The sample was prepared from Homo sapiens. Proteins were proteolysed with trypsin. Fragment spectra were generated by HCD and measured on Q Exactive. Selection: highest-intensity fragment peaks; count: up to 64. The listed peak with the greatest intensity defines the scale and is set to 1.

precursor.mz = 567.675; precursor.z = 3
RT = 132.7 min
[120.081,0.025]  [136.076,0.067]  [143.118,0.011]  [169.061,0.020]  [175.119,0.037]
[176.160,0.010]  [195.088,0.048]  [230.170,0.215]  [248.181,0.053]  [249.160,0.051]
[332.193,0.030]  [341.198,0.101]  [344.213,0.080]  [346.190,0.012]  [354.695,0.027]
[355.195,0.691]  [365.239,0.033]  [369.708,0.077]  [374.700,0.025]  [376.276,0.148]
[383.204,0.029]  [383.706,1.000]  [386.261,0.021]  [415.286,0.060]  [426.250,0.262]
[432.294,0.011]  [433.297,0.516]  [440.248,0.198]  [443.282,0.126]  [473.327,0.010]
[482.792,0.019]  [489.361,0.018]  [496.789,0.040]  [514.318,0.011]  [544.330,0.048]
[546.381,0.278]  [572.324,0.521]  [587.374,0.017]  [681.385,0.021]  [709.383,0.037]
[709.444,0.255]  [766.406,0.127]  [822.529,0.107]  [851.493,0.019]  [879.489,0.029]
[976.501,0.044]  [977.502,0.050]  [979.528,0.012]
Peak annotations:
376.276: y1
433.297: y2
546.381: y3
709.444: y4
822.529: y5
344.213: b1
443.282: b2
572.324: b3
709.383: b4
355.195: b4 2+
766.406: b5
383.706: b5 2+
879.489: b6
440.248: b6 2+
496.789: b7 2+
426.250: b2-NH3
346.190: b4-H2O 2+
374.700: b5-H2O 2+
415.286: a2
544.330: a3
681.385: a4
851.493: a6
195.088: int. HG
136.076: immonium Y
230.170: cleaved tag
Sequence: (tmt)-NVEHGIIYIGK(tmt)
Reliability: 99%
Runners-up: -
Modified residues: a TMT 6/10/11-plex tag on the N-terminus and a TMT 6/10/11-plex tag on K11
Matched intensity: 87%
Bonds covered: 10 of 10
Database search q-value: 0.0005
Protein match: Calcium uptake protein 2, mitochondrial (MICU2, Q8IYU8)
Position in protein: 72-82